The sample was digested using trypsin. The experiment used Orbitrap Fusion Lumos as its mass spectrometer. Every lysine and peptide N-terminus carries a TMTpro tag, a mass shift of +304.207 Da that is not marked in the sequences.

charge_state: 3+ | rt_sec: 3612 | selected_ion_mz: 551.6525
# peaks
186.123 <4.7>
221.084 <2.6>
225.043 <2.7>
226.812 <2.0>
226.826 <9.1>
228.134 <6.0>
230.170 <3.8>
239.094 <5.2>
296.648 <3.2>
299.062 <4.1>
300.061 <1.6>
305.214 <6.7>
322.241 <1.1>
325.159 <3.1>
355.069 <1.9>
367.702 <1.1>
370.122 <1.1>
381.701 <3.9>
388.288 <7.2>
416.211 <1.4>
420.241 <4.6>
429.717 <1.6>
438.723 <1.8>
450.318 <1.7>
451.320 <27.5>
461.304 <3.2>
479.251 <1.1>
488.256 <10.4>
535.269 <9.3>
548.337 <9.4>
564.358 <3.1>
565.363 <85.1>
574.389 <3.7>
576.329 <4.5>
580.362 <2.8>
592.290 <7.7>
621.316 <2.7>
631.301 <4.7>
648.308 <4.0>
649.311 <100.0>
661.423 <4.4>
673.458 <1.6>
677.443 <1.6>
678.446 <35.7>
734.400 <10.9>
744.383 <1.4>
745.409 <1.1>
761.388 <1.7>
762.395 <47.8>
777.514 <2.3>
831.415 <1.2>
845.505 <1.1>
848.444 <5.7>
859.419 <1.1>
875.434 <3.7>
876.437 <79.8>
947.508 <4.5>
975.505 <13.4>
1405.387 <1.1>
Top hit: DDGGLNVINK (prob. 0.80); DDGGLNVLNK (prob. 0.20)
The I/L forms fit the peaks equally well.
Fragment matches (top candidate):
| m/z | ion |
|---|---|
| 228.134 | LN internal |
| 305.214 | intact tag |
| 420.241 | b1 |
| 451.320 | y1 |
| 535.269 | b2 |
| 548.337 | y2-NH3 |
| 565.363 | y2 |
| 592.290 | b3 |
| 621.316 | a4 |
| 631.301 | b4-H2O |
| 649.311 | b4 |
| 661.423 | y3-NH3 |
| 678.446 | y3 |
| 734.400 | a5 |
| 744.383 | b5-H2O |
| 762.395 | b5 |
| 777.514 | y4 |
| 848.444 | a6 |
| 876.437 | b6 |
| 947.508 | a7 |
| 975.505 | b7 |